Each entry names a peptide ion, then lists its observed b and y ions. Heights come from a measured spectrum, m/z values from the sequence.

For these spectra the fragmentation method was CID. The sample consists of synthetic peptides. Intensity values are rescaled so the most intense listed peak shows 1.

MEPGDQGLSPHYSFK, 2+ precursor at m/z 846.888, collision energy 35
381.213 (rel. int. 0.03) <y(3)>
530.192 (rel. int. 0.01) <b(5)>
544.277 (rel. int. 0.03) <y(4)>
681.336 (rel. int. 0.01) <y(5)>
716.846 (rel. int. 1.00) <y(13)^2>
778.388 (rel. int. 0.07) <y(6)>
781.368 (rel. int. 0.01) <y(14)^2>
828.356 (rel. int. 0.07) <b(8)>
865.420 (rel. int. 0.09) <y(7)>
915.388 (rel. int. 0.04) <b(9)>
978.504 (rel. int. 0.01) <y(8)>
1035.526 (rel. int. 0.05) <y(9)>
1149.499 (rel. int. 0.03) <b(11)>
1163.584 (rel. int. 0.05) <y(10)>
1312.563 (rel. int. 0.03) <b(12)>
1432.686 (rel. int. 0.04) <y(13)>

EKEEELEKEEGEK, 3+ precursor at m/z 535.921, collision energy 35
481.245 (rel. int. 0.43) <y(8)^2>
545.767 (rel. int. 0.14) <y(9)^2>
610.288 (rel. int. 0.29) <y(10)^2>
665.804 (rel. int. 0.14) <b(11)^2>
674.809 (rel. int. 1.00) <y(11)^2>
730.325 (rel. int. 0.14) <b(12)^2>

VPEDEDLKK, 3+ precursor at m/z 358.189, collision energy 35
147.113 (rel. int. 0.02) <y(1)>
194.650 (rel. int. 0.12) <y(3)^2>
197.128 (rel. int. 0.02) <b(2)>
252.163 (rel. int. 0.02) <y(4)^2>
275.208 (rel. int. 0.01) <y(2)>
316.684 (rel. int. 0.03) <y(5)^2>
388.292 (rel. int. 0.02) <y(3)>
438.719 (rel. int. 0.10) <y(7)^2>
441.198 (rel. int. 0.03) <b(4)>
487.245 (rel. int. 1.00) <y(8)^2>
685.268 (rel. int. 0.04) <b(6)>

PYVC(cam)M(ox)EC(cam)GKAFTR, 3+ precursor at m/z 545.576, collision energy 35
261.123 (rel. int. 0.15) <b(2)>
360.192 (rel. int. 0.04) <b(3)>
420.213 (rel. int. 0.09) <y(7)^2>
423.235 (rel. int. 0.04) <y(3)>
484.735 (rel. int. 0.03) <y(8)^2>
494.272 (rel. int. 0.11) <y(4)>
520.222 (rel. int. 0.02) <b(4)>
558.252 (rel. int. 0.05) <y(9)^2>
606.746 (rel. int. 0.13) <b(10)^2>
622.367 (rel. int. 0.02) <y(5)>
638.268 (rel. int. 0.38) <y(10)^2>
679.389 (rel. int. 0.06) <y(6)>
680.280 (rel. int. 0.02) <b(11)^2>
687.802 (rel. int. 1.00) <y(11)^2>
769.333 (rel. int. 0.38) <y(12)^2>
796.300 (rel. int. 0.03) <b(6)>
839.419 (rel. int. 0.02) <y(7)>
968.462 (rel. int. 0.01) <y(8)>

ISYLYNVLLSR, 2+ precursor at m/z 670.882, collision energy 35
201.123 (rel. int. 0.02) <b(2)>
262.151 (rel. int. 0.18) <y(2)>
364.187 (rel. int. 0.16) <b(3)>
375.235 (rel. int. 0.35) <y(3)>
432.751 (rel. int. 0.01) <y(7)^2>
477.271 (rel. int. 0.15) <b(4)>
488.319 (rel. int. 0.39) <y(4)>
489.293 (rel. int. 0.06) <y(8)^2>
570.824 (rel. int. 0.39) <y(9)^2>
587.388 (rel. int. 0.12) <y(5)>
614.340 (rel. int. 0.04) <y(10)^2>
640.334 (rel. int. 0.11) <b(5)>
701.430 (rel. int. 0.42) <y(6)>
754.377 (rel. int. 0.04) <b(6)>
853.445 (rel. int. 0.12) <b(7)>
864.494 (rel. int. 1.00) <y(7)>
966.529 (rel. int. 0.16) <b(8)>
977.578 (rel. int. 0.29) <y(8)>
1079.614 (rel. int. 0.13) <b(9)>
1140.641 (rel. int. 0.26) <y(9)>
1166.646 (rel. int. 0.02) <b(10)>
1227.673 (rel. int. 0.07) <y(10)>

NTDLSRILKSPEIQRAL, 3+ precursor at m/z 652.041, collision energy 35
216.098 (rel. int. 0.07) <b(2)>
331.125 (rel. int. 0.06) <b(3)>
359.240 (rel. int. 0.01) <y(3)>
400.717 (rel. int. 0.02) <b(7)^2>
444.209 (rel. int. 0.03) <b(4)>
487.299 (rel. int. 0.01) <y(4)>
521.306 (rel. int. 0.01) <y(9)^2>
531.241 (rel. int. 0.04) <b(5)>
564.822 (rel. int. 0.01) <b(10)^2>
577.848 (rel. int. 0.02) <y(10)^2>
600.383 (rel. int. 0.24) <y(5)>
634.390 (rel. int. 0.09) <y(11)^2>
712.441 (rel. int. 0.51) <y(12)^2>
729.425 (rel. int. 0.02) <y(6)>
755.957 (rel. int. 0.61) <y(13)^2>
798.441 (rel. int. 0.01) <b(14)^2>
812.499 (rel. int. 0.54) <y(14)^2>
826.478 (rel. int. 0.01) <y(7)>
870.012 (rel. int. 1.00) <y(15)^2>
912.010 (rel. int. 0.03) <b(16)^2>
920.536 (rel. int. 0.08) <y(16)^2>

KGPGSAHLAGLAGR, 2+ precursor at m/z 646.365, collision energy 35
232.140 (rel. int. 0.01) <y(2)>
303.178 (rel. int. 0.04) <y(3)>
397.735 (rel. int. 0.03) <y(8)^2>
416.262 (rel. int. 0.02) <y(4)>
433.254 (rel. int. 0.01) <y(9)^2>
438.738 (rel. int. 0.02) <b(10)^2>
473.283 (rel. int. 0.14) <y(5)>
476.770 (rel. int. 0.03) <y(10)^2>
495.280 (rel. int. 0.03) <b(11)^2>
498.267 (rel. int. 0.03) <b(6)>
505.281 (rel. int. 0.04) <y(11)^2>
530.799 (rel. int. 0.02) <b(12)^2>
544.320 (rel. int. 0.29) <y(6)>
553.807 (rel. int. 0.59) <y(12)^2>
559.309 (rel. int. 0.03) <b(13)^2>
582.318 (rel. int. 1.00) <y(13)^2>
635.326 (rel. int. 0.05) <b(7)>
657.404 (rel. int. 0.18) <y(7)>
748.410 (rel. int. 0.07) <b(8)>
794.463 (rel. int. 0.27) <y(8)>
819.447 (rel. int. 0.05) <b(9)>
865.500 (rel. int. 0.13) <y(9)>
876.469 (rel. int. 0.02) <b(10)>
952.532 (rel. int. 0.06) <y(10)>
989.553 (rel. int. 0.04) <b(11)>
1009.554 (rel. int. 0.05) <y(11)>
1060.590 (rel. int. 0.02) <b(12)>
1106.607 (rel. int. 0.05) <y(12)>
1117.611 (rel. int. 0.02) <b(13)>
1163.628 (rel. int. 0.07) <y(13)>

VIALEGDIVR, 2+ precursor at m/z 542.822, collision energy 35
175.119 (rel. int. 0.02) <y(1)>
213.160 (rel. int. 0.20) <b(2)>
274.187 (rel. int. 0.04) <y(2)>
284.197 (rel. int. 0.18) <b(3)>
387.271 (rel. int. 0.03) <y(3)>
397.281 (rel. int. 0.12) <b(4)>
436.745 (rel. int. 0.05) <y(8)^2>
493.287 (rel. int. 0.04) <y(9)^2>
502.298 (rel. int. 0.04) <y(4)>
526.324 (rel. int. 0.24) <b(5)>
559.320 (rel. int. 0.42) <y(5)>
583.345 (rel. int. 0.03) <b(6)>
688.362 (rel. int. 0.45) <y(6)>
698.372 (rel. int. 0.03) <b(7)>
801.446 (rel. int. 0.27) <y(7)>
811.456 (rel. int. 0.04) <b(8)>
872.484 (rel. int. 1.00) <y(8)>
910.524 (rel. int. 0.06) <b(9)>

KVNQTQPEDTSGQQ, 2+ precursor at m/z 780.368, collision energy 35
332.156 (rel. int. 0.01) <y(3)>
419.188 (rel. int. 0.03) <y(4)>
470.272 (rel. int. 0.01) <b(4)>
520.236 (rel. int. 0.03) <y(5)>
571.320 (rel. int. 0.05) <b(5)>
635.263 (rel. int. 0.04) <y(6)>
699.378 (rel. int. 0.92) <b(6)>
707.334 (rel. int. 0.09) <b(13)^2>
764.306 (rel. int. 0.01) <y(7)>
861.358 (rel. int. 1.00) <y(8)>
925.474 (rel. int. 0.07) <b(8)>
989.417 (rel. int. 0.05) <y(9)>
1040.501 (rel. int. 0.05) <b(9)>
1090.465 (rel. int. 0.03) <y(10)>
1141.548 (rel. int. 0.06) <b(10)>
1218.523 (rel. int. 0.01) <y(11)>
1228.580 (rel. int. 0.05) <b(11)>
1285.602 (rel. int. 0.02) <b(12)>
1332.566 (rel. int. 0.02) <y(12)>
1413.661 (rel. int. 0.07) <b(13)>

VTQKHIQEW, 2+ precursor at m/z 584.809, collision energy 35
201.123 (rel. int. 0.05) <b(2)>
205.097 (rel. int. 0.12) <y(1)>
297.672 (rel. int. 0.04) <b(5)^2>
329.182 (rel. int. 0.02) <b(3)>
334.140 (rel. int. 0.10) <y(2)>
354.214 (rel. int. 0.01) <b(6)^2>
418.243 (rel. int. 0.09) <b(7)^2>
457.277 (rel. int. 0.06) <b(4)>
462.198 (rel. int. 0.11) <y(3)>
482.764 (rel. int. 1.00) <b(8)^2>
484.751 (rel. int. 0.17) <y(7)^2>
535.275 (rel. int. 0.49) <y(8)^2>
575.282 (rel. int. 0.66) <y(4)>
594.336 (rel. int. 0.02) <b(5)>
707.420 (rel. int. 0.40) <b(6)>
712.341 (rel. int. 0.22) <y(5)>
835.478 (rel. int. 0.49) <b(7)>
840.436 (rel. int. 0.16) <y(6)>
964.521 (rel. int. 0.10) <b(8)>
968.495 (rel. int. 0.12) <y(7)>
1069.542 (rel. int. 0.01) <y(8)>

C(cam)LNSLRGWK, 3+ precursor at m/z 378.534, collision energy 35
147.113 (rel. int. 0.02) <y(1)>
274.122 (rel. int. 0.10) <b(2)>
330.203 (rel. int. 0.04) <y(5)^2>
372.695 (rel. int. 0.31) <b(6)^2>
388.165 (rel. int. 0.01) <b(3)>
390.214 (rel. int. 0.02) <y(3)>
430.741 (rel. int. 1.00) <y(7)^2>
475.197 (rel. int. 0.02) <b(4)>
487.283 (rel. int. 0.24) <y(8)^2>
494.245 (rel. int. 0.13) <b(8)^2>
546.315 (rel. int. 0.01) <y(4)>

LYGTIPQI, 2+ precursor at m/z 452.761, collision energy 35
132.102 (rel. int. 0.04) <y(1)>
277.155 (rel. int. 0.06) <b(2)>
357.213 (rel. int. 0.12) <y(3)>
435.224 (rel. int. 1.00) <b(4)>
548.308 (rel. int. 0.12) <b(5)>
571.345 (rel. int. 0.04) <y(5)>
645.361 (rel. int. 0.12) <b(6)>
773.419 (rel. int. 0.16) <b(7)>
791.430 (rel. int. 0.04) <y(7)>